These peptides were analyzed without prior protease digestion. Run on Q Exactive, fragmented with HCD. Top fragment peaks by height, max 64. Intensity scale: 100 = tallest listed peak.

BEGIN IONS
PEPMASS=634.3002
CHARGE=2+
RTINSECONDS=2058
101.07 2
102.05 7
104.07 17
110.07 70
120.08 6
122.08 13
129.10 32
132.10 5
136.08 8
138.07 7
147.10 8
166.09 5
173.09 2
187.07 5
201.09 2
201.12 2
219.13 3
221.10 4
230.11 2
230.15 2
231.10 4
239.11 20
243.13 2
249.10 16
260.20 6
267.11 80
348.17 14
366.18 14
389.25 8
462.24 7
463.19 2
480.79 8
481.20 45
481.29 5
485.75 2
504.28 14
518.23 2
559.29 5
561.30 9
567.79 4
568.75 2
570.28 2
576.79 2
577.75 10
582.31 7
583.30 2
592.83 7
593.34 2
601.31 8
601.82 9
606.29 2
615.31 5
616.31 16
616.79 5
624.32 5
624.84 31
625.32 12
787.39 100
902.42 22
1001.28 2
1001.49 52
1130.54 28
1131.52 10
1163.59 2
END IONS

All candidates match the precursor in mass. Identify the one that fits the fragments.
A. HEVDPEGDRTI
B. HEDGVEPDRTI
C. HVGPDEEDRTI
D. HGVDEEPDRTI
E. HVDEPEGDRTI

HEVDPEGDRTI, candidate A. b and y ion matches: 13 for A, 8 for B, 6 for C, 6 for D and 9 for E.

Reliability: 99%
Assigned peaks:
102.05	imm. E
110.07	imm. H
132.10	y1
187.07	internal-EG
239.11	a2
249.10	b2-H2O
267.11	b2
348.17	b3-H2O
366.18	b3
389.25	y3
463.19	b4-H2O
481.20	b4
504.28	y4
518.23	b9²⁺
561.30	y5
568.75	b10²⁺
787.39	y7
902.42	y8
1001.49	y9
1130.54	y10